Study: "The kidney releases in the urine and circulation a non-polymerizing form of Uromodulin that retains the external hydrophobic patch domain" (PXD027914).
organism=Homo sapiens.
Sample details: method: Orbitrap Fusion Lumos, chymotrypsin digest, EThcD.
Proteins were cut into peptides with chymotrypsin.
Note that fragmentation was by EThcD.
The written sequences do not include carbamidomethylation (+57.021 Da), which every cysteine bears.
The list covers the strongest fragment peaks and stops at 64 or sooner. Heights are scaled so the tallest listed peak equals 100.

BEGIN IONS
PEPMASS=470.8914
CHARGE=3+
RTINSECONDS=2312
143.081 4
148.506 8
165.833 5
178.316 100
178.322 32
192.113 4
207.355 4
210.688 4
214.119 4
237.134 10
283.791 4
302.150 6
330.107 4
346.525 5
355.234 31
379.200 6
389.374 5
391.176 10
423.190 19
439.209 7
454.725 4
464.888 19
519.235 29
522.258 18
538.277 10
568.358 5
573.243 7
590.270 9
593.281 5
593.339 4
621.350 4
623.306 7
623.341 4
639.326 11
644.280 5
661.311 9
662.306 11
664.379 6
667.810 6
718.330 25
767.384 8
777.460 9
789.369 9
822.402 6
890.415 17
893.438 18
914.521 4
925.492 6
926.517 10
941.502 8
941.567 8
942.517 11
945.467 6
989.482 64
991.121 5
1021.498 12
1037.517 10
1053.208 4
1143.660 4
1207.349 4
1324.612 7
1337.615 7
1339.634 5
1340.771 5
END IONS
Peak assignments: {"b2": 143.081, "b3": 214.119, "internal-VH": 237.134, "y2": 302.150, "c4": 391.176, "z3": 423.190, "y3": 439.209, "parent-H2O³⁺": 464.888, "c5": 519.235, "z4": 522.258, "y4": 538.277, "b6": 573.243, "c6": 590.270, "z5": 623.306, "y5": 639.326, "b7": 644.280, "c7": 661.311, "z13²⁺": 662.306, "c8": 718.330, "y7": 767.384, "c9": 789.369, "z8": 822.402, "c10": 890.415, "z9": 893.438, "c11": 989.482, "z10": 1021.498, "y10": 1037.517, "z13+H": 1324.612}
Peptide candidates:
#1 AAACQAAGATVHPW (confidence 99%)
PTMs: only the fixed ones
Bond coverage: 12 of 13
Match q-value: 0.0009
Species: Homo sapiens
Residues the ladder does not order: P13-W14